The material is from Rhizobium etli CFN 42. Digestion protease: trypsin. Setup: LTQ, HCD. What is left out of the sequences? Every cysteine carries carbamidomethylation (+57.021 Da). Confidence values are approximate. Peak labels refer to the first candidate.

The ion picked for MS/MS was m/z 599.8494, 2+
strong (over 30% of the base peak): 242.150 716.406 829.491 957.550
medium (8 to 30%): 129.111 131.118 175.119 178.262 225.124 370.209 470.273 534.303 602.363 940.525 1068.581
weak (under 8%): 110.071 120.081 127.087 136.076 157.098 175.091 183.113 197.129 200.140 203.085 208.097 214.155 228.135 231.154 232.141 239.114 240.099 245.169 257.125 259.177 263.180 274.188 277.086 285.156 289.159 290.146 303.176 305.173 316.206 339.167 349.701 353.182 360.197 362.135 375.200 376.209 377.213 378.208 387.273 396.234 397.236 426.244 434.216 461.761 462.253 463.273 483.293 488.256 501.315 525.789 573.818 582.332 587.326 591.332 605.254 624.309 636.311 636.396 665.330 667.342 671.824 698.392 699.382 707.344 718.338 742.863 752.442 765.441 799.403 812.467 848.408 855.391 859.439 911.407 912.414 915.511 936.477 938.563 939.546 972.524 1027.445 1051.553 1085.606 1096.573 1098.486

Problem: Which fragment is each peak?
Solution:
175.119	y1
274.188	y2
387.273	y3
501.315	y4
602.363	y5
716.406	y6
829.491	y7
957.550	y8
1085.606	y9
242.150	b2
370.209	b3
483.293	b4
699.382	y6-NH3
349.701	y6-H2O++
812.467	y7-NH3
939.546	y8-H2O
940.525	y8-NH3
470.273	y8-H2O++
1068.581	y9-NH3
534.303	y9-H2O++
225.124	b2-NH3
353.182	b3-NH3
214.155	a2
591.332	p-NH3++
200.140	LN-CO internal
228.135	LN internal
257.125	QQ internal

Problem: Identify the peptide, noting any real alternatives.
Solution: LQQLNTNLVR
Est. probability: 99%

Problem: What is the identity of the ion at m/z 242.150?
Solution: The peak at m/z 242.150 is the ion b2, which here means the first 2 residues (LQ), charge 1+.

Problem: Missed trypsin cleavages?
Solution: No site was missed.